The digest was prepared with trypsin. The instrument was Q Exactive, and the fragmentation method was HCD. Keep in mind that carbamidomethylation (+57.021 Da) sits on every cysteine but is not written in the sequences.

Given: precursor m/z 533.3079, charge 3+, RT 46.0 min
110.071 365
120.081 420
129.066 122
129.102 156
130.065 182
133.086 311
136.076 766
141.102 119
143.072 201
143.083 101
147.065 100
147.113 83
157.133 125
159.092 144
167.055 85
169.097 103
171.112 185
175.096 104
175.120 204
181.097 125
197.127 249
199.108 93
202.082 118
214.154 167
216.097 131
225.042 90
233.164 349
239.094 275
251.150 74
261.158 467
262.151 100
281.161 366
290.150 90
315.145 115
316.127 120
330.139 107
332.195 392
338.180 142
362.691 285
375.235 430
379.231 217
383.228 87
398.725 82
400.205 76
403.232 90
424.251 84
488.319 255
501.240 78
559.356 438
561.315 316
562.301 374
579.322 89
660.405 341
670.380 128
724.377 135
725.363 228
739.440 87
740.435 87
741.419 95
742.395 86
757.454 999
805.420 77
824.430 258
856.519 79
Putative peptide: QISLHYVPTAILSR
Confidence in the match: confident
Elemental formula: C73H120N20O20; Monoisotopic mass: 1596.8988 Da; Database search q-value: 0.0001
Marked peaks:
y1: 175.120
y2: 262.151
y3: 375.235
y4: 488.319
y5: 559.356
y6: 660.405
y7: 757.454
y7²⁺: 379.231
y8: 856.519
b5: 579.322
b6: 742.395
y7-H2O: 739.440
y7-NH3: 740.435
y12-NH3²⁺: 670.380
b4-H2O: 424.251
b5-H2O: 561.315
b5-NH3: 562.301
b5-H2O²⁺: 281.161
b6-H2O: 724.377
b6-NH3: 725.363
b6-H2O²⁺: 362.691
b7-NH3: 824.430
a2: 214.154
int PT-CO: 171.112
int PT-H2O: 181.097
int VP: 197.127
int PT: 199.108
int LH: 251.150
int SLH: 338.180
int PTAI: 383.228
immonium H: 110.071
immonium Y: 136.076